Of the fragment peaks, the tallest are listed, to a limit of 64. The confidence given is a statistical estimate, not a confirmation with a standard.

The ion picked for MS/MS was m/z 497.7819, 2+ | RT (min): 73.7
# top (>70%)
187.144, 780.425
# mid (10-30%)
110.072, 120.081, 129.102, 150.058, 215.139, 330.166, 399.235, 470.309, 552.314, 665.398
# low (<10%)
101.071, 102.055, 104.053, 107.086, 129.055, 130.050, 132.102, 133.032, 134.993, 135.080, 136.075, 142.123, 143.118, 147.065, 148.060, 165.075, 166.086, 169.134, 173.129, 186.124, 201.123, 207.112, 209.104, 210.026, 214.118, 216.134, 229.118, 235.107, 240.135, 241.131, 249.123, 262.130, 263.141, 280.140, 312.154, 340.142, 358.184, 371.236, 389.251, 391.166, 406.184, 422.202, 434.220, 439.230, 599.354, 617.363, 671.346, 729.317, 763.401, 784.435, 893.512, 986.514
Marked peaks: imm(Y) = 136.08, a2 = 187.14, int LD-CO = 201.12, b2 = 215.14, int LD = 229.12, b3-H2O = 312.15, b3 = 330.17, y3-NH3 = 422.20, y3 = 439.23, y4 = 552.31, y5 = 665.40, y6-NH3 = 763.40, y6 = 780.43, y7 = 893.51
What it could be:
1. TLDIITRY (0.99)
Molecular formula: C45H75N11O14 | Monoisotopic mass: 993.5495 Da | Mass error: -0.3 ppm | Explained intensity: 53% | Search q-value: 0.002 | Organism: Homo sapiens | Precursor neutral mass: 993.549 Da | Peptide ends: one end was not made by the enzyme | Stretches of unproven order: T6-Y8

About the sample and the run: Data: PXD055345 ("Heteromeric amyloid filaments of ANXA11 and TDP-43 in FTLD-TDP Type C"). The sample under study is from Homo sapiens. Conditions of this sample: material: prefrontal cortex, sarkosyl-insoluble filament extract; clinical group: FTLD-TDP type C; extract: sarkosyl-insoluble, chymotrypsin digest; fraction: 3. Cleaved with chymotrypsin. The measurements used Q Exactive Plus as the mass spectrometer and HCD for fragmentation.